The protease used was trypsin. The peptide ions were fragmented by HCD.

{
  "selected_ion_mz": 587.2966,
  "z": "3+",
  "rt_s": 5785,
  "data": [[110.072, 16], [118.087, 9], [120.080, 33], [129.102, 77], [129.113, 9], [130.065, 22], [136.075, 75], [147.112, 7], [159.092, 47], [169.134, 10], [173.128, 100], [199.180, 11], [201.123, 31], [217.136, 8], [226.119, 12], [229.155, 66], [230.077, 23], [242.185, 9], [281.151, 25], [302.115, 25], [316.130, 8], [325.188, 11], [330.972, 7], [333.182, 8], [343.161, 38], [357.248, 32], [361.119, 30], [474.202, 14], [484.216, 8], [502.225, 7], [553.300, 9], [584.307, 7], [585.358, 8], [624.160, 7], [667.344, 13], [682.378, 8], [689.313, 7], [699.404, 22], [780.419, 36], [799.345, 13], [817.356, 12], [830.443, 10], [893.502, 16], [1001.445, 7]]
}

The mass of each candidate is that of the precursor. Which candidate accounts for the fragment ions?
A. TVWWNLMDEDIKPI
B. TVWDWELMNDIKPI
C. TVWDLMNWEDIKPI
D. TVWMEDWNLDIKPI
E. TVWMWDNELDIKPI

B: TVWDWELMNDIKPI. Matching b and y ions: 4 for A, 8 for B, 5 for C, 4 for D and 4 for E.

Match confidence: high
Peaks accounted for: 173.128 a2, 229.155 y2, 159.092 W immonium, 343.161 internal NDI, 357.248 y3, 201.123 b2, 361.119 internal MND, 699.404 y6, 474.202 internal LMND, 799.345 b6-H2O, 817.356 b6, 830.443 y7, 682.378 y6-NH3, 585.358 y5, 484.216 b4-H2O, 502.225 b4